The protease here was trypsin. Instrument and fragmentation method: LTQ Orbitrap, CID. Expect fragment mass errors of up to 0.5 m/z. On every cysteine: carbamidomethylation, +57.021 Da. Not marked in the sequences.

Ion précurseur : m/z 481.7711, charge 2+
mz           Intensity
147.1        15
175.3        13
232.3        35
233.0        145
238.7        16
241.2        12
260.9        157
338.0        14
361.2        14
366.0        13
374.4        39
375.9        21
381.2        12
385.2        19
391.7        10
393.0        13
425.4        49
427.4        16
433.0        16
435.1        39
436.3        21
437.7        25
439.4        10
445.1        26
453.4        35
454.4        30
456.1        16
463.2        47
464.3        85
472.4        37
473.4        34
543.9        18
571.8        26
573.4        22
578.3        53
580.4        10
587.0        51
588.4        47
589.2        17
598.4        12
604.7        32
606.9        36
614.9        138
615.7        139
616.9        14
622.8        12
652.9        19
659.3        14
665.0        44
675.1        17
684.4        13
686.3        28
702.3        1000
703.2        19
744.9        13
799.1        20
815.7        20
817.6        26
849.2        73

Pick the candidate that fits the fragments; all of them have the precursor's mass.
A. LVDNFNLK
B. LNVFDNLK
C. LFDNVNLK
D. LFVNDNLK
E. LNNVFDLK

The answer is C, LFDNVNLK. b and y ions matched: 8 for A, 6 for B, 10 for C, 8 for D and 5 for E.

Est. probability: 0.99
Annotated peaks: y_6+ at 702.3, y_7+ at 849.2, b_2+ at 260.9, b_3+ at 375.9, b_7-NH3+ at 799.1, a_2+ at 233.0